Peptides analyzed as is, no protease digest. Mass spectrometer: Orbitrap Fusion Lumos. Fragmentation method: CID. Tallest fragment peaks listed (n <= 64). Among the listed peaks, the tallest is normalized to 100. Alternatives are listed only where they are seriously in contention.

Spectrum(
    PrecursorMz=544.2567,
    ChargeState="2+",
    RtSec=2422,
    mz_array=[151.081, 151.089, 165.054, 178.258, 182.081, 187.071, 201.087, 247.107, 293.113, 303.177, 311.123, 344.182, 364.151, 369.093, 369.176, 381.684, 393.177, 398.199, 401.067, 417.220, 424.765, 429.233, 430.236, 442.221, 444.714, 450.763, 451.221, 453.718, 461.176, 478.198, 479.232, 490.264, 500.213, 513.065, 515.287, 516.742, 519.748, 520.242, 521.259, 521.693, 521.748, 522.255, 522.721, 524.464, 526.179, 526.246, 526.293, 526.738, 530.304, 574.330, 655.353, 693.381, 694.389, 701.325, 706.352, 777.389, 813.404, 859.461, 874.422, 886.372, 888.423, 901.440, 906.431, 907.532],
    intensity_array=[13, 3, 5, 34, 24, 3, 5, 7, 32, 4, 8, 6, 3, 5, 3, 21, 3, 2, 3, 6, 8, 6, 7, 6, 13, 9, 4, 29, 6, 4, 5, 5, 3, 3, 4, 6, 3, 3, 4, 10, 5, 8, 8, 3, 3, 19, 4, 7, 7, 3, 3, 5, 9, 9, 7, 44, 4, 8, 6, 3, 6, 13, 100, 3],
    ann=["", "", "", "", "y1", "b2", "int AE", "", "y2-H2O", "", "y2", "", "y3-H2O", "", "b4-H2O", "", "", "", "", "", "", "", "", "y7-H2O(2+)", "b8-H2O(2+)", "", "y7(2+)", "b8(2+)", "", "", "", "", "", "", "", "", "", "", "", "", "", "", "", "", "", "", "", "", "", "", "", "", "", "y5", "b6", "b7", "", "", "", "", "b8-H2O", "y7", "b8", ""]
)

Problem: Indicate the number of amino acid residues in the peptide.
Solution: Length: 9 residues.

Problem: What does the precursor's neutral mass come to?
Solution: (m/z − 1.00728) × 2 = 1086.499 Da.

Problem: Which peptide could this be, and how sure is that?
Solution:
  GESLRYAEY [firm]